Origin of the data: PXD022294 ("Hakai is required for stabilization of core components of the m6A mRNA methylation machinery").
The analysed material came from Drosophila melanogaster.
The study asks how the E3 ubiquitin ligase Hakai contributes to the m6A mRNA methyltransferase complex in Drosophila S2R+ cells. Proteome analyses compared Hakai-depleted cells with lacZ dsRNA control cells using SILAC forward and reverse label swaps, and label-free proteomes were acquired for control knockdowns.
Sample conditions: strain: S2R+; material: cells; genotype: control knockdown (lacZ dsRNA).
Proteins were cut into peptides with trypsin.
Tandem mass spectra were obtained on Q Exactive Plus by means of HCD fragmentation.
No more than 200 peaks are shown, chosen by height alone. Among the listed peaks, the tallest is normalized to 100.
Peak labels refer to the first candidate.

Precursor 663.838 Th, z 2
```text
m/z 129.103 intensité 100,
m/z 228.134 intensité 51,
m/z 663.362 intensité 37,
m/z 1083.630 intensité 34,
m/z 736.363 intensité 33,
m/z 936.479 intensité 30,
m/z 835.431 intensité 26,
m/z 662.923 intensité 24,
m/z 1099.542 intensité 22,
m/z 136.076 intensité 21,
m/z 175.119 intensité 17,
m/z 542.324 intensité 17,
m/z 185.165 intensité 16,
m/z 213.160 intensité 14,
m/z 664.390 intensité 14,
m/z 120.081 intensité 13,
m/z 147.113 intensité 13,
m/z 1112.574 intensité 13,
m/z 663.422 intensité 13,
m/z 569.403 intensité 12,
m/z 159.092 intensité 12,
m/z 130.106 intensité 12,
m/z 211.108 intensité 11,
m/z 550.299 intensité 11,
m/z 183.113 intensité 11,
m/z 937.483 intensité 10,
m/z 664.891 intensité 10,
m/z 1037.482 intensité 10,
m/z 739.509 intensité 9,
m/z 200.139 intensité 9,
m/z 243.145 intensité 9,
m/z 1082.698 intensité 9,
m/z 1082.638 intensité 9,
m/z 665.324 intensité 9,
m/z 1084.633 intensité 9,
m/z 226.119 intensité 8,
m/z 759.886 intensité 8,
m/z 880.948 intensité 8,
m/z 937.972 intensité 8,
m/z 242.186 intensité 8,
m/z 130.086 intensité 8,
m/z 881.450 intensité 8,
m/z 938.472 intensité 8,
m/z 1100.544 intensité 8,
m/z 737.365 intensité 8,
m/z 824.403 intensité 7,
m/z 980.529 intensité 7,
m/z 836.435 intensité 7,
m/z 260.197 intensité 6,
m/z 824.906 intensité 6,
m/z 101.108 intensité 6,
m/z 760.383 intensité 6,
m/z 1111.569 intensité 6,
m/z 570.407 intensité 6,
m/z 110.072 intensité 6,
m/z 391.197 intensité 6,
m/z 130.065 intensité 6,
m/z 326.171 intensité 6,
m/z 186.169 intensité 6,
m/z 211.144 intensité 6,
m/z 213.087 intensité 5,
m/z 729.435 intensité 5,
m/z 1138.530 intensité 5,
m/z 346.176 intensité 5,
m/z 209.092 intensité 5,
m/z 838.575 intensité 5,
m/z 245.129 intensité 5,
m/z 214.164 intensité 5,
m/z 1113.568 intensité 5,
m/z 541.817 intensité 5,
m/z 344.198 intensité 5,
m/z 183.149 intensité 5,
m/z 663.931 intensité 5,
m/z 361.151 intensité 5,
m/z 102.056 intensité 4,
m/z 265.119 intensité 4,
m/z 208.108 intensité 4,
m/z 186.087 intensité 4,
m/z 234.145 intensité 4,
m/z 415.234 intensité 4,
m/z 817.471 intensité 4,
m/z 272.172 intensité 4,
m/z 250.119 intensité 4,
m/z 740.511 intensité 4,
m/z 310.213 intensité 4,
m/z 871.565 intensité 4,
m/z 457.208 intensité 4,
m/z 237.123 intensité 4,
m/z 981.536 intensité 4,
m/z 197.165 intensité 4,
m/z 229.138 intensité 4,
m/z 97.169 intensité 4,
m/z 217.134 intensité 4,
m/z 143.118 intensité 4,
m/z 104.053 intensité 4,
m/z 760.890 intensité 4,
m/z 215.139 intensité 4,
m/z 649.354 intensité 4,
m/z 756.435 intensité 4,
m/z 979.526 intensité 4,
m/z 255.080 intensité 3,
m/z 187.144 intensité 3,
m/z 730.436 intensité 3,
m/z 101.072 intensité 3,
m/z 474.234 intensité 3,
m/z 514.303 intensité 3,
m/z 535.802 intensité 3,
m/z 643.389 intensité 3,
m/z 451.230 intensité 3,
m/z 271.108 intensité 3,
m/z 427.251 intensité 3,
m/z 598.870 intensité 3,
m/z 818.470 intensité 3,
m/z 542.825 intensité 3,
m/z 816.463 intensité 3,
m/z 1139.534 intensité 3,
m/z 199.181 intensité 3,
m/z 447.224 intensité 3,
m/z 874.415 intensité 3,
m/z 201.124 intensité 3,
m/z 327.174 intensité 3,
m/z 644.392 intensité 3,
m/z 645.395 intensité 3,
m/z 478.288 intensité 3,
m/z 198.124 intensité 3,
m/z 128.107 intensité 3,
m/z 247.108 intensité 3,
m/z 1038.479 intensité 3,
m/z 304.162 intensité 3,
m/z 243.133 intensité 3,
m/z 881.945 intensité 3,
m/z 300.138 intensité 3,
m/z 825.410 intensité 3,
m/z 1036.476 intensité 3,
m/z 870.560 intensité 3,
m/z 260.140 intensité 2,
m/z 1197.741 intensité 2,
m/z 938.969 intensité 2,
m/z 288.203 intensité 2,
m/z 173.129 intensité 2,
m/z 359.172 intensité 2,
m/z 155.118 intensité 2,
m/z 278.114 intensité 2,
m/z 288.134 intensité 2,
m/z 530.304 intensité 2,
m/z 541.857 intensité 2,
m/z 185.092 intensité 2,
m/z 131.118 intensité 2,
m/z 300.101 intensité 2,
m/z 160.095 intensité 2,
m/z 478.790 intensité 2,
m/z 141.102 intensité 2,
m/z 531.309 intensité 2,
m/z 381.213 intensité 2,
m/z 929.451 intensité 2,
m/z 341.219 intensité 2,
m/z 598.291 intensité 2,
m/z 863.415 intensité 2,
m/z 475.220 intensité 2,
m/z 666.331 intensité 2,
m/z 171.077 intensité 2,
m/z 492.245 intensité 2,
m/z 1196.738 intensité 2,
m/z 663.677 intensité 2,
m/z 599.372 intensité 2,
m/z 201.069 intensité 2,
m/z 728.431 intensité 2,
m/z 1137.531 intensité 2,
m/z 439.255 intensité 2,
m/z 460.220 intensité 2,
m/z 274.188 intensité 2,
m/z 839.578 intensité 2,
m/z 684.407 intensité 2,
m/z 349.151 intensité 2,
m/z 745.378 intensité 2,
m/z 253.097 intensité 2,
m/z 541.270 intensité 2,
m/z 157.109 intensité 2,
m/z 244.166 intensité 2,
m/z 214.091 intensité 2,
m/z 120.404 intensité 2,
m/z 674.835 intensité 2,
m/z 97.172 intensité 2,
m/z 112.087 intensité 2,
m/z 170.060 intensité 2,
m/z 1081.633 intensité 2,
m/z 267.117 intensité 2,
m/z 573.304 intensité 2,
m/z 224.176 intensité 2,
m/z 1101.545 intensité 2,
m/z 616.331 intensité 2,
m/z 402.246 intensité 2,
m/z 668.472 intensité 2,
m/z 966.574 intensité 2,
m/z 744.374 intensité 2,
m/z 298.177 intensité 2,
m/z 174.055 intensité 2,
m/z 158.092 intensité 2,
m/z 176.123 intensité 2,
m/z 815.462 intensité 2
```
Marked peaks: y1 +R 175.119 | y2 +E 304.162 | y3 +F 451.230 | y4 +V 550.299 | y6 +AD 736.363 | y7 +V 835.431 | y8 +T 936.479 | y9 +Y 1099.542 | b2 +LN 228.134 | b3 +Y 391.197 | b4 +T 492.245 | y1-H2O 157.109 | y1-NH3 158.092 | y9-H2O++ 541.270 | y10-H2O++ 598.291 | b2-NH3 211.108 | b4-H2O 474.234 | b4-NH3 475.220 | b5-H2O 573.304 | a2 200.139 | immonium E 102.056 | immonium R-NH3 112.087 | immonium F 120.081 | immonium Y 136.076 | y1 iso1 176.123 | b2 iso1 229.138 | y6 iso1 737.365 | y7 iso1 836.435 | y8 iso1 937.483 | y9 iso1 1100.544 | y9 iso2 1101.545
Peptide: LNYTVADVFER (firm)
Mods: none; Formula: C60H91N15O19; Calculated mass: 1325.6616 Da; Matched intensity: 25%; Taxon: Drosophila melanogaster; Measured neutral mass: 1325.661 Da